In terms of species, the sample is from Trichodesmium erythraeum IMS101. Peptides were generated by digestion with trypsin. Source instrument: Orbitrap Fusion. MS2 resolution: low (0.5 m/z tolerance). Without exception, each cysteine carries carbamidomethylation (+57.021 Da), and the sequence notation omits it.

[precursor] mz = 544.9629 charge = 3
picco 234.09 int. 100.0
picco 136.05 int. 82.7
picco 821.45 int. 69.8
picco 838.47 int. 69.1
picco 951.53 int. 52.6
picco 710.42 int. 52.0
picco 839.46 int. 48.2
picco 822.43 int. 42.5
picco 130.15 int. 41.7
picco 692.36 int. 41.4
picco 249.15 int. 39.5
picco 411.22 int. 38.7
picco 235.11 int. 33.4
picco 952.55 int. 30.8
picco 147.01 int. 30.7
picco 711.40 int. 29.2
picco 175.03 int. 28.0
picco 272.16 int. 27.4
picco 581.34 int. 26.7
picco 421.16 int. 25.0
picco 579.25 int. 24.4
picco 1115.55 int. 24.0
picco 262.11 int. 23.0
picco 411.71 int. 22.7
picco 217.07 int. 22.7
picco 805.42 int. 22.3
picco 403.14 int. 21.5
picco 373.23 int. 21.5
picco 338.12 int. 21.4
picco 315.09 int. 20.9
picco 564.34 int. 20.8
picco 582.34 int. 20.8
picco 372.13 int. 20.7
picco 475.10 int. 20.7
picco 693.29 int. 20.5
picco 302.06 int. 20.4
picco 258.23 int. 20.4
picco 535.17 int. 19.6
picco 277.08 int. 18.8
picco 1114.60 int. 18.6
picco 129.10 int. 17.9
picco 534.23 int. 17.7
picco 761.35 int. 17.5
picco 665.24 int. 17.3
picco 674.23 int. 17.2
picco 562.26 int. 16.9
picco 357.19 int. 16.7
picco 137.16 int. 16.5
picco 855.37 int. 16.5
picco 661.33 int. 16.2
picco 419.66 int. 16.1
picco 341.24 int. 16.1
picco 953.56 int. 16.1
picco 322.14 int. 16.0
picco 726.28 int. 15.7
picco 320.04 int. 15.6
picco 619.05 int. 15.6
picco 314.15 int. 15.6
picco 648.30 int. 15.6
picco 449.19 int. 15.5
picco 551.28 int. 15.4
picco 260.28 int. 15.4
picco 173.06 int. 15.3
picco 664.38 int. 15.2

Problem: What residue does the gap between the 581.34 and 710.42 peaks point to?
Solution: The spacing comes out at 129.08. That corresponds to glutamate (E), residue mass 129.04.

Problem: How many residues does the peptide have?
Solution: It contains 14 residues.

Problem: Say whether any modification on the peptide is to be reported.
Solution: No modifications to list.

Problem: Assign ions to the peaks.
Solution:
147.01: y1
260.28: y2
373.23: y3
581.34: y5
710.42: y6
838.47: y7
419.66: y7++
951.53: y8
1114.60: y9
262.11: b2
562.26: b10++
129.10: y1-H2O
564.34: y5-NH3
692.36: y6-H2O
664.38: b6-H2O
665.24: b6-NH3
234.09: a2
136.05: imm Y
693.29: y6-H2O M+1
711.40: y6 M+1
839.46: y7 M+1
952.55: y8 M+1

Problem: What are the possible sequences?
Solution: {"NFSGLYLQEAHLLK": "secure, 99%"}

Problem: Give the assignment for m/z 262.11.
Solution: m/z 262.11 is assigned as b2, that is, the first 2 residues (NF), charge 1+.